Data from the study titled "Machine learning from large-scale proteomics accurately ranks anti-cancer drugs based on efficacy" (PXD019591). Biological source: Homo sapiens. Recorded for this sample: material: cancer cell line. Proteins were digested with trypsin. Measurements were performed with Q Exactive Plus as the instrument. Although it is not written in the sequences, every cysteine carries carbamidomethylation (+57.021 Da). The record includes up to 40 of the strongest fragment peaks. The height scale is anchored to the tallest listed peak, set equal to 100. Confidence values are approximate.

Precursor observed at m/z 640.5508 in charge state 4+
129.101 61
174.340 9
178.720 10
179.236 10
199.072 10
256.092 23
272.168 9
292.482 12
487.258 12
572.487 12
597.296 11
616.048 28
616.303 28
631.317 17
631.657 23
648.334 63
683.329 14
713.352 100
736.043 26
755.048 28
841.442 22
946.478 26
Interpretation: S[+79.9663]EGEGKPQGEGKPASQAKPESQPR
Assignment confidence: very likely
Mods: phosphorylation on S1
Elemental formula: C102H168N33O42P
Precursor error: -0.8 ppm
Matched intensity: 77%
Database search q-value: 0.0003
Source protein: Transcription elongation factor A protein-like 3 (TCEAL3, Q969E4)
Protein's organism: Homo sapiens
Order taken from the database: S1-E2, E4-K6, P7-K12, P13-A17, S21-Q22, P23-R24
Explained peaks: y2 +PR (272.168) | y4 +SQ (487.258) | y5 +E (616.303) | y6 +P (713.352) | y7 +K (841.442) | y12(2+) (648.334) | y18(2+) (946.478) | y18(3+) (631.317) | y21(3+) +EGK (736.043) | y22(3+) +G (755.048) | b2-H3PO4 (199.072) | b3-H3PO4 (256.092) | parent-H3PO4(4+) (616.048) | PQGEGK internal (597.296) | y18(3+) 13C (631.657)